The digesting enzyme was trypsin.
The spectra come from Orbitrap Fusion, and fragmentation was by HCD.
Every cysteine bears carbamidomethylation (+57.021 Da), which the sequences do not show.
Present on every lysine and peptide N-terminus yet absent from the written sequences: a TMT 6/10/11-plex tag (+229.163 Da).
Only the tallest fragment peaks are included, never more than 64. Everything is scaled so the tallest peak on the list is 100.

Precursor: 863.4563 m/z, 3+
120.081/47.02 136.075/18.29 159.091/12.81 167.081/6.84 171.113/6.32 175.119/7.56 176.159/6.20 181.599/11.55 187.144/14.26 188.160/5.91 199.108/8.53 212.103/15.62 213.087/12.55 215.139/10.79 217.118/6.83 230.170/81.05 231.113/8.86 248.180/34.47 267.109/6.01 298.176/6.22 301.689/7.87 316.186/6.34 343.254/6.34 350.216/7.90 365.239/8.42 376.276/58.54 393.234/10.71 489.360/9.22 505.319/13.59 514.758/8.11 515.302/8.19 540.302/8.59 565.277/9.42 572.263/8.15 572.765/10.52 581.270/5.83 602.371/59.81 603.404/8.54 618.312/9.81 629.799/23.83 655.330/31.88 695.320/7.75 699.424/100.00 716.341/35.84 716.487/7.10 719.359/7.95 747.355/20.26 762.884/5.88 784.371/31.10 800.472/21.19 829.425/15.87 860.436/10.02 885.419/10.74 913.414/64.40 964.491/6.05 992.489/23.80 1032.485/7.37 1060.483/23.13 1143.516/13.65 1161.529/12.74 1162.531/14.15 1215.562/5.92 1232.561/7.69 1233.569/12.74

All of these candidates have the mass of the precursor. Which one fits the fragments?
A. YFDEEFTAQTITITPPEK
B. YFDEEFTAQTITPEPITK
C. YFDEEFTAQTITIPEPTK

The answer is YFDEEFTAQTITITPPEK, option A. b and y ions matched in the spectrum: 15 for A, 9 for B and 10 for C.

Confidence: 0.99
Annotation:
376.28	y1
505.32	y2
602.37	y3
301.69	y3^2
699.42	y4
350.22	y4^2
800.47	y5
393.23	b1
540.30	b2
655.33	b3
784.37	b4
913.41	b5
1060.48	b6
1161.53	b7
1232.56	b8
1143.52	b7-H2O
365.24	a1
885.42	a5
1032.49	a6
171.11	internal TP-CO
187.14	internal TI-CO
199.11	internal TP
215.14	internal TI
298.18	internal TIT-H2O
316.19	internal TIT
120.08	immonium F
136.08	immonium Y
230.17	tag ion
1162.53	b7+i